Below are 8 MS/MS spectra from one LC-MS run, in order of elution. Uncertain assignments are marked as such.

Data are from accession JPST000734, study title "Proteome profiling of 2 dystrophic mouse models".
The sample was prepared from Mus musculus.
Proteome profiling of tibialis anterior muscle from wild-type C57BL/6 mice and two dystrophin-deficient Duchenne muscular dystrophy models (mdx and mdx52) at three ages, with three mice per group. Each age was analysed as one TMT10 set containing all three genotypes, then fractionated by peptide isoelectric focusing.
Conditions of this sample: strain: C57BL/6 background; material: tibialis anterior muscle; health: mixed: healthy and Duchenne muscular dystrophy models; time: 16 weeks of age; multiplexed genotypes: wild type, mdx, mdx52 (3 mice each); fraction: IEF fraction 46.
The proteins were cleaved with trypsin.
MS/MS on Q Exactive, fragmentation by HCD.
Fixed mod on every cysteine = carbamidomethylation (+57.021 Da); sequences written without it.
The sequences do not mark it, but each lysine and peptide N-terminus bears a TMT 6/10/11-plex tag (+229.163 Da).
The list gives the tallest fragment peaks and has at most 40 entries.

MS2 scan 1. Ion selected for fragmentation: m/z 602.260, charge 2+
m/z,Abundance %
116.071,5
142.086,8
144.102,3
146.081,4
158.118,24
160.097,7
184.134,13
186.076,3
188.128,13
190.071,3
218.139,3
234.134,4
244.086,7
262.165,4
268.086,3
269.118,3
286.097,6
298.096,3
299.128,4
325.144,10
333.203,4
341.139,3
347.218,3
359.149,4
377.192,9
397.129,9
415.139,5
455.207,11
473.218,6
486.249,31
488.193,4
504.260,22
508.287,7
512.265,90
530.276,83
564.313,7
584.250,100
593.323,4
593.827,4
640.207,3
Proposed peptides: not identified

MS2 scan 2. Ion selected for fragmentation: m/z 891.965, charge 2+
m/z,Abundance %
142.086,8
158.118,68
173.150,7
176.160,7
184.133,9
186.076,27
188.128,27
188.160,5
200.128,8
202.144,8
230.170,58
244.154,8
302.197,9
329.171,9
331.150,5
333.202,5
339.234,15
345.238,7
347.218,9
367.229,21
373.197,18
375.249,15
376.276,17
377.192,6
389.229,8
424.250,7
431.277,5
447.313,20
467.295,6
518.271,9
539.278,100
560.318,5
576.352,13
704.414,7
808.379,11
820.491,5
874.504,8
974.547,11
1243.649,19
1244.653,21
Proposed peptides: no peptide assigned

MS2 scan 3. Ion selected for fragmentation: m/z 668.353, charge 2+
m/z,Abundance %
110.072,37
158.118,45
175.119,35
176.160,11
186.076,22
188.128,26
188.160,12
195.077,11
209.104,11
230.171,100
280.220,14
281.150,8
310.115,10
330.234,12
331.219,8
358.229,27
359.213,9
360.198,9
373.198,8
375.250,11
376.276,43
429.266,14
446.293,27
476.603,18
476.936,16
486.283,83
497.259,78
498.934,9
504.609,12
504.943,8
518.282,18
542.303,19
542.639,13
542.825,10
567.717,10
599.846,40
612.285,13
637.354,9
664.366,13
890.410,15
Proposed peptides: not identified

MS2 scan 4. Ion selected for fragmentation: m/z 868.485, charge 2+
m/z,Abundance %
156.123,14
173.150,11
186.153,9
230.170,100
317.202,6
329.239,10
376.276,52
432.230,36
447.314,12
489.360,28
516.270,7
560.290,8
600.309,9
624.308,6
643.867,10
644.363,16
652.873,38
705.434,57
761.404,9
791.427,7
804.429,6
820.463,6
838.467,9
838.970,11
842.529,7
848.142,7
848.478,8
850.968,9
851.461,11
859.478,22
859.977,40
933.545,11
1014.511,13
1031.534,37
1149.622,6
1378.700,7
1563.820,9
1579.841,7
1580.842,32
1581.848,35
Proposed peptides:
  SDQSRLDSELK [99%]
Assignments:
230.170 cleaved tag
317.202 b1+
376.276 y1+
432.230 b2+
489.360 y2+
516.270 b7++
560.290 b3+
624.308 b9++
643.867 y9-H2O++
644.363 y9-NH3++
652.873 y9++
705.434 y4+
820.463 y5+
859.478 prec-H2O++
859.977 prec-NH3++
933.545 y6+
1014.511 b7-NH3+
1031.534 b7+

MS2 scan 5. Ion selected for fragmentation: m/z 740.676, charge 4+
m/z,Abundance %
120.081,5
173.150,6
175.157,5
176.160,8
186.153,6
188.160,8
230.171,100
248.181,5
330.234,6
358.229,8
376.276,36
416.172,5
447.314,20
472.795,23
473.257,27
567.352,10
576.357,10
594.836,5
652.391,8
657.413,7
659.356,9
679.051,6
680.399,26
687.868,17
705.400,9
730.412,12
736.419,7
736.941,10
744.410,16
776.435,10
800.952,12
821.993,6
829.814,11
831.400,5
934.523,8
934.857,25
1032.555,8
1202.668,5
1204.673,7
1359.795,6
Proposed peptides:
  QDTQEKEGILPEKAEEAK [99%]
Assignments:
230.171 cleaved tag
330.234 a1+
358.229 b1+
376.276 y1+
447.314 y2+
473.257 b2+
567.352 y6++
576.357 y3+
594.836 b6++
657.413 int KEGI
659.356 b7++
680.399 y8++
687.868 b8++
705.400 y4+
736.419 prec-NH3++++
736.941 y9++
744.410 b9++
776.435 y5+
800.952 b10++
821.993 y11++
829.814 y16+++
831.400 b5+
1359.795 y8+

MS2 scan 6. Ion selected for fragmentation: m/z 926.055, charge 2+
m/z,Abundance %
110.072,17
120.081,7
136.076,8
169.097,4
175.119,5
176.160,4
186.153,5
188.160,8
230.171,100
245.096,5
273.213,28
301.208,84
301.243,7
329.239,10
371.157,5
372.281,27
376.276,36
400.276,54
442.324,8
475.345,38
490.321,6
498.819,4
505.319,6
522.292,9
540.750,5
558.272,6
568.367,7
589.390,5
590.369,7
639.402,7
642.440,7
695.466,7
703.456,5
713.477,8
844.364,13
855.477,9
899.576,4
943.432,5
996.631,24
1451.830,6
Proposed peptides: unidentified

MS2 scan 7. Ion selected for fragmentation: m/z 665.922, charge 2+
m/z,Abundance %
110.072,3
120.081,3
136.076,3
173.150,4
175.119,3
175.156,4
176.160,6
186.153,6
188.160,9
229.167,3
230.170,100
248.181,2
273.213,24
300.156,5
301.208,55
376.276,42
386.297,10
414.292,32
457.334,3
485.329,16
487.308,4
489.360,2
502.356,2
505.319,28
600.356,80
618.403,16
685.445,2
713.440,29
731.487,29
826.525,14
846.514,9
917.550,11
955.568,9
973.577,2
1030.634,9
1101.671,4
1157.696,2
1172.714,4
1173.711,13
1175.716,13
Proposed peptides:
  ALADLIEK [99%]
Assignments:
230.170 cleaved tag
273.213 a1+
300.156 int LAD
301.208 b1+
376.276 y1+
386.297 a2+
414.292 b2+
457.334 a3+
485.329 b3+
487.308 y2-H2O+
505.319 y2+
600.356 b4+
618.403 y3+
685.445 a5+
713.440 b5+
731.487 y4+
826.525 b6+
846.514 y5+
917.550 y6+
955.568 b7+
1030.634 y7+

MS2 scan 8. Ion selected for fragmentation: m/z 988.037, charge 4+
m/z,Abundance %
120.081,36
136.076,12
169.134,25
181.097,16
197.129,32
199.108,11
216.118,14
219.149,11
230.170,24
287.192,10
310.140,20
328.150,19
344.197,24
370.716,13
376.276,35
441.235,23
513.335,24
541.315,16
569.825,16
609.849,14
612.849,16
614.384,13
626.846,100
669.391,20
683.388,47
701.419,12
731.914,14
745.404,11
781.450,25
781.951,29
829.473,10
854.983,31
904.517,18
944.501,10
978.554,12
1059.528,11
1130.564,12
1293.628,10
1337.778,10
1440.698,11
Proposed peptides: no reliable match